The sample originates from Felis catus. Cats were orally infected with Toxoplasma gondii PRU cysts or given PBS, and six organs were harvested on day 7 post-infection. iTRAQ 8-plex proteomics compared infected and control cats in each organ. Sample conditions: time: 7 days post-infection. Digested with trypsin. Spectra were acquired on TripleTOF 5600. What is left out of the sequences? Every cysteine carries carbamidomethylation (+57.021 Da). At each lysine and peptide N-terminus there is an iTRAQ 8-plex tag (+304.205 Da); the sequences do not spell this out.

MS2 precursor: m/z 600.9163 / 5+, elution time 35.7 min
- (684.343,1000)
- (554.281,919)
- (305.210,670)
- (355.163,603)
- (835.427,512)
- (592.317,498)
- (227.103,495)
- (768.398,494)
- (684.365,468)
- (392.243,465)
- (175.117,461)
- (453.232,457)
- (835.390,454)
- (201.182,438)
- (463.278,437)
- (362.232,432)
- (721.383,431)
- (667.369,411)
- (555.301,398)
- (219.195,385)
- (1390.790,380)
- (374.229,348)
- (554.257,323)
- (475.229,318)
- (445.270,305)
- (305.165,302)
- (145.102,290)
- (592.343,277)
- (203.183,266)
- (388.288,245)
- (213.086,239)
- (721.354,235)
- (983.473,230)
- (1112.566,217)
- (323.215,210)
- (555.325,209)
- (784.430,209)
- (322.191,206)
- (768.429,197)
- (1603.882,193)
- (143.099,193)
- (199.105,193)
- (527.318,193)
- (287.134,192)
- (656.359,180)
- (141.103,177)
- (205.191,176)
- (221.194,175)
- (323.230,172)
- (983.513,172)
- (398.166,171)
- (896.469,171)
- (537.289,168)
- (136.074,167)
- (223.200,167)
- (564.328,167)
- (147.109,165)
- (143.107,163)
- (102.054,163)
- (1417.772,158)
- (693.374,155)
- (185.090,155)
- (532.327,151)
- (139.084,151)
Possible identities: {"GTEENPAKPEQVESQTLTMFR": "99%"}
Modifications: only the fixed ones; Chemical formula: C115[13C]14H210N34[15N]2O43S; Share of listed intensity explained: 37%; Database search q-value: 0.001; Source protein: Perilipin (PLIN3, A0ABI8AS21); Organism: Felis catus
Peak assignments:
- 102.054: E immonium
- 175.117: y1
- 305.165: y2-17
- 322.191: y2
- 355.163: int PEQ
- 362.232: b1
- 445.270: b2-18
- 453.232: y3
- 463.278: b2
- 554.281: y4
- 564.328: a3
- 592.317: b3
- 667.369: y5
- 693.374: a4
- 721.354: b4
- 768.398: y6
- 835.427: b5
- 896.469: y7
- 983.513: y8
- 1417.772: b8-18